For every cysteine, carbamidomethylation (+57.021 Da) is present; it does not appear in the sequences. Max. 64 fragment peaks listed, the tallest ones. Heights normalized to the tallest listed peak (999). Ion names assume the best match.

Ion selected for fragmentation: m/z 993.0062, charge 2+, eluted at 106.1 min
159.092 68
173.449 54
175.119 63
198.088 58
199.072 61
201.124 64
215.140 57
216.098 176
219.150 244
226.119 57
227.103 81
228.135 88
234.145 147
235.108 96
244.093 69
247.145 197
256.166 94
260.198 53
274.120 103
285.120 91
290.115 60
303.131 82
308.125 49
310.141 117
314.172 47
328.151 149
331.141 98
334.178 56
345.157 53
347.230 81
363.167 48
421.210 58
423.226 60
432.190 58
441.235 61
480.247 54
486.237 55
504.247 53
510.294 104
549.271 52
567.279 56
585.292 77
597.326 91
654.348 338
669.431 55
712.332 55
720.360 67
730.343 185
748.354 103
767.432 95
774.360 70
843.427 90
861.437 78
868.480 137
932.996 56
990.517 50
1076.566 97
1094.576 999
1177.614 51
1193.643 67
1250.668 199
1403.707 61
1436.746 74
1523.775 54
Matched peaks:
234.145 → y2 +SK
347.230 → y3 +I
510.294 → y4 +Y
597.326 → y5 +S
654.348 → y6 +G
767.432 → y7 +I
868.480 → y8 +T
1094.576 → y10 +PE
1193.643 → y11 +V
1250.668 → y12 +G
1436.746 → y13 +W
1523.775 → y14 +S
247.145 → b2 +VF
334.178 → b3 +S
549.271 → b5 +QS
1076.566 → y10-18
774.360 → b7-18
219.150 → a2
198.088 → internal SQ-18
201.124 → internal IS
215.140 → internal TI
216.098 → internal SQ
227.103 → internal PE
235.108 → internal FS
274.120 → internal SW
285.120 → internal SQS-18
290.115 → internal GSY-18
303.131 → internal SQS
308.125 → internal GSY
310.141 → internal PET-18
328.151 → internal PET
331.141 → internal SWG
345.157 → internal FSQ-18
363.167 → internal FSQ
421.210 → internal IGSY
441.235 → internal PETI
585.292 → internal PETIGS
159.092 → imm(W)
What it could be:
  VFSQSWGVPETIGSYISK | very strong, 99%
Modified residues: none
Elemental formula: C92H137N21O28
Theoretical neutral mass: 1983.9942 Da
Protein match: Peptidase S8/S53 domain-containing protein (HMPREF0397_0100, D5RA65)
Organism: Fusobacterium nucleatum
Order not fixed by the main ion series: V1-F2, P9-E10, S17-K18

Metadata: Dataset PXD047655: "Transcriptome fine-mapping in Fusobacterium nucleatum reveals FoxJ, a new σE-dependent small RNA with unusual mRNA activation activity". This one is from Fusobacterium nucleatum subsp. nucleatum ATCC 23726. Digestion protease: trypsin. Instrument and fragmentation method: Orbitrap Fusion, HCD.